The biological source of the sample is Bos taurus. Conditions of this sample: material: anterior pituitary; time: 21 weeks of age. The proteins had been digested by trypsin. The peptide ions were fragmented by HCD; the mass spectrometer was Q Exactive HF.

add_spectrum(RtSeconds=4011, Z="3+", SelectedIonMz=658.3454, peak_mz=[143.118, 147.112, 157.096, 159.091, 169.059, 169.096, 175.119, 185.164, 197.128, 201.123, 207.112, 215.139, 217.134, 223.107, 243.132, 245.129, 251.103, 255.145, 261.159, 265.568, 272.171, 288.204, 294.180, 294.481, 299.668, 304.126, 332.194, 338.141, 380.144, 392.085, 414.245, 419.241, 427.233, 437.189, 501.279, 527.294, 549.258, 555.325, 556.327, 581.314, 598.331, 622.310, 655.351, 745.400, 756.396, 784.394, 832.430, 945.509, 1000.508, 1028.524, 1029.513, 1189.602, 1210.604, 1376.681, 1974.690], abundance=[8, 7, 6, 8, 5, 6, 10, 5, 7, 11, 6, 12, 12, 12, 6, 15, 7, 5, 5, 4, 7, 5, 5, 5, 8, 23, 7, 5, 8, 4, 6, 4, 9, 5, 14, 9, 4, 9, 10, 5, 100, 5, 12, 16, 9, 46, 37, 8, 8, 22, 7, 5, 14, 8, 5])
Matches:
1. RGLAEQEPFLSFPSAAPR (99%)
PTMs: none | Chemical formula: C89H137N25O26 | Precursor error: -1.2 ppm | Matched intensity: 55% | Protein: Reticulon (RTN1, E1BP30) | Order not shown by the fragments: R1-E5, P8-F9
Labelled peaks:
  175.119 y1
  272.171 y2
  414.245 y4
  501.279 y5
  598.331 y6
  299.668 y6^2+
  745.400 y7
  832.430 y8
  945.509 y9
  527.294 b5
  655.351 b6
  784.394 b7
  255.145 y2-NH3
  756.396 a7
  169.096 AP internal
  201.123 LS internal
  217.134 PF-CO internal
  245.129 PF internal
  261.159 FL internal